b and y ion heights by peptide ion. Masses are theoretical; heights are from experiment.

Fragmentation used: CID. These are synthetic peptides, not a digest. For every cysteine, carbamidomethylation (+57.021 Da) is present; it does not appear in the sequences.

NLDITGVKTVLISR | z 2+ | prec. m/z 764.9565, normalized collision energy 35
1414.8628, 1 = y13
1354.7941, 21 = b13
1301.7787, 207 = y12
1267.7620, 42 = b12
1186.7518, 165 = y11
1154.6780, 48 = b11
1073.6677, 1000 = y10
1041.5939, 47 = b10
972.6201, 781 = y9
942.5255, 47 = b9
915.5986, 181 = y8
841.4778, 10 = b8
816.5302, 686 = y7
713.3828, 246 = b7
707.9351, 155 = y13^2
688.4352, 483 = y6
651.3930, 488 = y12^2
634.3846, 13 = b12^2
614.3144, 46 = b6
593.8795, 633 = y11^2
587.3875, 129 = y5
577.8426, 4 = b11^2
557.2930, 58 = b5
537.3375, 187 = y10^2
521.3006, 11 = b10^2
488.3191, 161 = y4
486.8137, 35 = y9^2
458.3029, 15 = y8^2
456.2453, 54 = b4
421.2425, 5 = b8^2
408.7687, 15 = y7^2
375.2350, 58 = y3
343.1612, 235 = b3
262.1510, 60 = y2
228.1343, 95 = b2

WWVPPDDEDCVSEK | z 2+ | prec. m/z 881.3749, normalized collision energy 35
1615.6370, 7 = b13
1486.5944, 2 = b12
1399.5624, 8 = b11
1389.5839, 100 = y12
1290.5154, 1000 = y11
1193.4626, 43 = y10
1140.4633, 8 = b9
1096.4099, 7 = y9
1025.4363, 2 = b8
981.3830, 25 = y8
896.3937, 5 = b7
866.3560, 24 = y7
788.3352, 2 = y13^2
781.3668, 7 = b6
737.3134, 8 = y6
695.2956, 117 = y12^2
666.3398, 3 = b5
645.7614, 545 = y11^2
622.2865, 22 = y5
597.2350, 10 = y10^2
569.2871, 13 = b4
548.7086, 1 = y9^2
491.1951, 3 = y8^2
472.2343, 212 = b3
462.2558, 2 = y4
433.6816, 2 = y7^2
373.1659, 229 = b2
363.1874, 7 = y3
276.1554, 1 = y2

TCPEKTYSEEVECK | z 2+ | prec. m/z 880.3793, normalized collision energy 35
1613.6458, 18 = b13
1498.6730, 272 = y12
1453.6151, 66 = b12
1401.6202, 21 = y11
1324.5725, 38 = b11
1272.5776, 100 = y10
1225.5042, 33 = b10
1144.4827, 224 = y9
1096.4615, 38 = b9
1043.4351, 130 = y8
967.4189, 2 = b8
829.8555, 97 = y13^2
807.3265, 30 = b13^2
793.3397, 30 = y6
749.8401, 1000 = y12^2
717.3236, 40 = b6
701.3138, 5 = y11^2
664.2971, 41 = y5
636.7925, 66 = y10^2
616.2759, 16 = b5
613.2557, 14 = b10^2
535.2545, 94 = y4
488.1810, 20 = b4
436.1860, 30 = y3
359.1384, 7 = b3
307.1435, 66 = y2
262.0856, 5 = b2

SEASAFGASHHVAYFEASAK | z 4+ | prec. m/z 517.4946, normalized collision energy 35
1259.6167, 3 = y11
1252.5706, 3 = b13
1122.5579, 6 = y10
1082.4650, 5 = b11
990.4659, 3 = y19^2
985.4989, 46 = y9
945.4061, 13 = b10
925.9446, 9 = y18^2
890.4261, 117 = y17^2
886.4305, 234 = y8
881.8947, 41 = b17^2
846.9101, 314 = y16^2
815.3934, 585 = y7
811.3915, 514 = y15^2
808.3472, 80 = b9
781.8548, 77 = b15^2
737.8573, 621 = y14^2
721.3151, 67 = b8
709.3466, 428 = y13^2
708.3206, 508 = b14^2
673.8280, 544 = y12^2
660.6464, 973 = y19^3
652.3301, 547 = y6
650.2780, 105 = b7
630.3120, 406 = y11^2
626.7889, 644 = b13^2
617.2762, 96 = b18^3
593.2566, 161 = b6
591.2703, 236 = b12^2
588.2655, 233 = b17^3
564.9425, 849 = y16^3
561.7825, 145 = y10^2
541.7361, 667 = b11^2
541.2634, 667 = y15^3
505.2617, 1000 = y5
493.2531, 401 = y9^2
492.2406, 979 = y14^3
473.2335, 581 = y13^3
473.2067, 581 = b10^2
472.5495, 421 = b14^3
449.5544, 109 = y12^3
446.1881, 320 = b5
443.7189, 247 = y8^2
420.5438, 106 = y11^3
418.1950, 599 = b13^3
408.2003, 214 = y7^2
394.5160, 188 = b12^3
376.2191, 427 = y4
375.1510, 93 = b4
361.4932, 111 = b11^3
326.6687, 199 = y6^2
305.1819, 139 = y3
288.1190, 160 = b3
253.1345, 42 = y5^2
218.1499, 109 = y2
217.0819, 961 = b2
188.6132, 10 = y4^2
153.0946, 11 = y3^2
147.1128, 12 = y1

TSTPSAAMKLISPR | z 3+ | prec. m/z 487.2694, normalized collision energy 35
1101.5973, 5 = b11
1073.6135, 1 = y10
986.5815, 2 = y9
915.5444, 2 = y8
875.4291, 15 = b9
844.5073, 29 = y7
747.3342, 23 = b8
713.4669, 26 = y6
679.8766, 178 = y13^2
643.3447, 60 = b13^2
636.3607, 1000 = y12^2
594.8183, 124 = b12^2
585.8368, 960 = y11^2
545.2566, 33 = b6
537.3104, 50 = y10^2
493.7944, 4 = y9^2
472.2878, 257 = y4
458.2758, 135 = y8^2
438.2182, 112 = b9^2
387.1874, 29 = b4
359.2037, 116 = y3
357.2371, 42 = y6^2
293.1896, 27 = y5^2
290.1347, 60 = b3
272.1717, 111 = y2
189.0870, 172 = b2
180.1055, 5 = y3^2
175.1190, 40 = y1

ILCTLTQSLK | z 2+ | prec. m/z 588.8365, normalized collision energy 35
1063.5817, 30 = y9
1030.5602, 45 = b9
950.4976, 1000 = y8
917.4761, 24 = b8
830.4440, 59 = b7
790.4669, 417 = y7
702.3855, 42 = b6
689.4192, 126 = y6
601.3378, 105 = b5
576.3351, 331 = y5
532.2944, 119 = y9^2
488.2537, 70 = b4
475.7524, 955 = y8^2
387.2061, 222 = b3
347.2289, 104 = y3
345.2133, 6 = y6^2
260.1969, 16 = y2
227.1754, 220 = b2

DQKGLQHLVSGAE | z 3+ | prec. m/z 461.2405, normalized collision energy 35
1106.5953, 1 = b10
1019.5632, 1 = b9
1010.5266, 1 = y10
920.4948, 1 = b8
807.4108, 1 = b7
712.3624, 1 = y7
670.3519, 1 = b6
617.8306, 1000 = b12^2
582.3120, 236 = b11^2
575.3035, 22 = y6
569.8144, 8 = y11^2
553.8013, 32 = b10^2
542.2933, 2 = b5
510.2853, 62 = b9^2
477.2562, 1 = y9^2
462.2195, 1 = y5
429.2092, 5 = b4
404.2090, 8 = b7^2
372.1878, 1 = b3
363.1510, 22 = y4
335.6796, 1 = b6^2
276.1190, 8 = y3
271.6503, 1 = b5^2
244.0928, 8 = b2
219.0975, 14 = y2
215.1082, 3 = b4^2
148.0604, 106 = y1

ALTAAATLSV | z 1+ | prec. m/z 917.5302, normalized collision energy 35
846.4931, 14 = y9
800.4512, 831 = b9
733.4091, 29 = y8
713.4192, 1000 = b8
632.3614, 42 = y7
600.3351, 355 = b7
561.3243, 63 = y6
499.2875, 186 = b6
490.2871, 33 = y5
428.2504, 72 = b5
419.2500, 4 = y4
357.2133, 22 = b4
318.2024, 2 = y3
286.1761, 6 = b3

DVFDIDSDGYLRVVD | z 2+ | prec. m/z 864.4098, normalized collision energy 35
1612.7853, 1 = y14
1594.7748, 1 = b14
1513.7169, 4 = y13
1495.7063, 167 = b13
1396.6379, 159 = b12
1366.6486, 23 = y12
1251.6216, 27 = y11
1240.5369, 135 = b11
1138.5375, 136 = y10
1127.4528, 80 = b10
1023.5106, 66 = y9
964.3894, 23 = b9
936.4785, 42 = y8
907.3680, 52 = b8
821.4516, 89 = y7
806.8963, 45 = y14^2
797.8910, 1000 = b14^2
792.3410, 25 = b7
764.4301, 36 = y6
757.3621, 110 = y13^2
748.3568, 526 = b13^2
705.3090, 45 = b6
698.8226, 307 = b12^2
683.8279, 12 = y12^2
626.3144, 5 = y11^2
601.3668, 94 = y5
590.2820, 85 = b5
569.7724, 4 = y10^2
512.2589, 2 = y9^2
488.2827, 139 = y4
477.1980, 57 = b4
468.7429, 7 = y8^2
411.2294, 1 = y7^2
362.1711, 12 = b3
332.1816, 29 = y3

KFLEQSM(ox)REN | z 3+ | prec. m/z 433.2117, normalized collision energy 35
1022.4572, 1 = y8
909.3730, 3 = y7
880.4233, 2 = b7
780.3305, 11 = y6
733.3879, 58 = b6
652.2719, 847 = y5
646.3559, 383 = b5
585.2664, 223 = y9^2
583.2872, 1000 = b9^2
565.2399, 762 = y4
518.7659, 797 = b8^2
518.2973, 797 = b4
511.7322, 202 = y8^2
455.1902, 282 = y7^2
440.7153, 47 = b7^2
418.2045, 563 = y3
390.6689, 433 = y6^2
389.2547, 588 = b3
367.1976, 393 = b6^2
326.6396, 707 = y5^2
323.6816, 745 = b5^2
283.1236, 144 = y4^2
276.1707, 121 = b2
262.1034, 47 = y2
259.6523, 54 = b4^2
195.1310, 8 = b3^2
133.0608, 109 = y1

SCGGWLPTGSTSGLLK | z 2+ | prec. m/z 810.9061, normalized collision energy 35
1474.6995, 29 = b15
1373.7423, 37 = y14
1361.6155, 16 = b14
1316.7208, 18 = y13
1259.6995, 31 = y12
1248.5314, 2 = b13
1191.5099, 17 = b12
1104.4779, 11 = b11
1073.6201, 242 = y11
1003.4302, 7 = b10
960.5360, 1000 = y10
916.3982, 27 = b9
863.4833, 22 = y9
859.3767, 20 = b8
767.3901, 31 = y15^2
762.4356, 52 = y8
758.3290, 26 = b7
705.4141, 33 = y7
687.3748, 36 = y14^2
661.2762, 311 = b6
658.8641, 7 = y13^2
630.3533, 11 = y12^2
618.3821, 25 = y6
548.1922, 91 = b5
537.3137, 10 = y11^2
517.3344, 10 = y5
480.7717, 10 = y10^2
432.2453, 2 = y9^2
430.3024, 14 = y4
373.2809, 5 = y3
362.1129, 14 = b4
305.0914, 4 = b3
260.1969, 2 = y2
248.0699, 4 = b2

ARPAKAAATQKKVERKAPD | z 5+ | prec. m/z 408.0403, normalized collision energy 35
1094.6429, 1 = b11
966.5479, 2 = b10
942.5367, 1 = y8
856.4943, 2 = y16^2
838.4894, 1 = b9
820.9758, 1 = y15^2
814.4418, 9 = y7
756.9283, 8 = y14^2
737.4417, 2 = b8
715.3734, 9 = y6
685.8912, 79 = y12^2
666.4045, 4 = b7
661.4068, 1 = b13^2
650.3726, 62 = y11^2
635.0498, 1 = b18^3
603.6829, 4 = y17^3
602.6989, 8 = b17^3
599.8488, 42 = y10^2
595.3674, 10 = b6
586.3307, 7 = y5
571.3320, 24 = y16^3
547.8251, 65 = b11^2
547.6530, 65 = y15^3
536.3215, 160 = b15^3
535.8195, 160 = y9^2
524.3303, 202 = b5
504.9546, 1000 = y14^3
484.2878, 65 = b14^3
481.2756, 726 = y13^3
471.7720, 155 = y8^2
457.5965, 349 = y12^3
441.2736, 10 = b13^3
433.9175, 51 = y11^3
430.2296, 8 = y4
419.7483, 38 = b9^2
408.2508, 3 = b12^3
400.2349, 33 = y10^3
396.2354, 309 = b4
369.2245, 57 = b8^2
365.5525, 1 = b11^3
358.1903, 30 = y6^2
357.5487, 25 = y9^3
333.7059, 29 = b7^2
325.1983, 9 = b3
314.8504, 19 = y8^3
302.1347, 19 = y3
298.1874, 96 = b6^2
293.6690, 56 = y5^2
280.1680, 16 = b9^3
272.1521, 1 = y7^3
262.6688, 46 = b5^2
239.1293, 2 = y6^3
231.0975, 85 = y2
228.1455, 70 = b2
199.1273, 2 = b6^3
196.1151, 1 = y5^3
163.1028, 1 = b3^2
134.0448, 3 = y1

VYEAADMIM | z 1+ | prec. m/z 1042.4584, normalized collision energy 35
893.4073, 1000 = b8
780.3267, 466 = y7
780.3232, 466 = b7
651.2841, 33 = y6
649.2828, 87 = b6
580.2469, 20 = y5
534.2559, 24 = b5
509.2098, 2 = y4
463.2187, 31 = b4
394.1829, 9 = y3
392.1816, 8 = b3

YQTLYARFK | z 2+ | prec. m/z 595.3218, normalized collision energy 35
1043.5309, 68 = b8
1026.5731, 11 = y8
898.5145, 1000 = y7
896.4625, 74 = b7
797.4669, 302 = y6
740.3614, 7 = b6
684.3828, 453 = y5
669.3243, 30 = b5
522.2691, 58 = b8^2
521.3195, 214 = y4
513.7902, 118 = y8^2
506.2609, 30 = b4
450.2823, 161 = y3
449.7609, 161 = y7^2
448.7349, 5 = b7^2
393.1768, 117 = b3
342.6950, 5 = y5^2
294.1812, 29 = y2
292.1292, 345 = b2
261.1634, 2 = y4^2